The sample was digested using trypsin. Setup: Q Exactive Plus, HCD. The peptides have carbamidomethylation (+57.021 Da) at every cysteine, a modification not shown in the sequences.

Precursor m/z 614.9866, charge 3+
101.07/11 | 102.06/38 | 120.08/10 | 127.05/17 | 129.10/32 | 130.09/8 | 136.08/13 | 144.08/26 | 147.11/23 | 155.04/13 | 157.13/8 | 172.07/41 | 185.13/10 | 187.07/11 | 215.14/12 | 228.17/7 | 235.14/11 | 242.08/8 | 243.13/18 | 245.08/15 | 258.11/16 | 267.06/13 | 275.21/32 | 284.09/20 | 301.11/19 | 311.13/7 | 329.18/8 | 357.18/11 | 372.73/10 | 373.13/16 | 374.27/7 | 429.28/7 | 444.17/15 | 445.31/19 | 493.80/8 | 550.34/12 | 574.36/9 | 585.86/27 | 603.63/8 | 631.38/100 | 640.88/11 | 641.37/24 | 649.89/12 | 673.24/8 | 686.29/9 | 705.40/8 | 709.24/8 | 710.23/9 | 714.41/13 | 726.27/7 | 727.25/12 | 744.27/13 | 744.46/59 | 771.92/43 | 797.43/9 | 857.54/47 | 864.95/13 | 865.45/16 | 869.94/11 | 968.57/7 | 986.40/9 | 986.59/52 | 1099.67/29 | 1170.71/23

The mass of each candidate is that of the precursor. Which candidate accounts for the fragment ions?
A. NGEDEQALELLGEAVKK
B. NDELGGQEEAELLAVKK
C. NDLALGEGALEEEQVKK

NGEDEQALELLGEAVKK, choice A.

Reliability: 0.99
Peak assignments: 101.07 is imm. Q; 102.06 is imm. E; 129.10 is y(1)-H2O; 130.09 is y(1)-NH3; 144.08 is a(2); 147.11 is y(1); 155.04 is b(2)-NH3; 157.13 is int. AL-CO; 172.07 is b(2); 185.13 is int. AL; 187.07 is int. GE; 215.14 is int. LE-CO; 228.17 is int. VK; 243.13 is int. LE; 245.08 is int. ED; 258.11 is int. EQ; 275.21 is y(2); 284.09 is b(3)-NH3; 301.11 is b(3); 357.18 is int. GEAV; 372.73 is y(7)^2+; 373.13 is int. DEQ; 374.27 is y(3); 429.28 is y(8)^2+; 444.17 is int. DEQA; 445.31 is y(4); 493.80 is y(9)^2+; 550.34 is y(10)^2+; 574.36 is y(5); 585.86 is y(11)^2+; 631.38 is y(6); 640.88 is y(12)-H2O^2+; 641.37 is y(12)-NH3^2+; 649.89 is y(12)^2+; 673.24 is b(6); 705.40 is y(13)-H2O^2+; 714.41 is y(13)^2+; 726.27 is b(7)-H2O; 727.25 is b(7)-NH3; 744.27 is b(7); 744.46 is y(7); 771.92 is y(14)^2+; 857.54 is y(8); 864.95 is y(16)^2+; 865.45 is y(16)^2+ isotope; 968.57 is y(9)-H2O; 986.40 is b(9); 986.59 is y(9); 1099.67 is y(10); 1170.71 is y(11)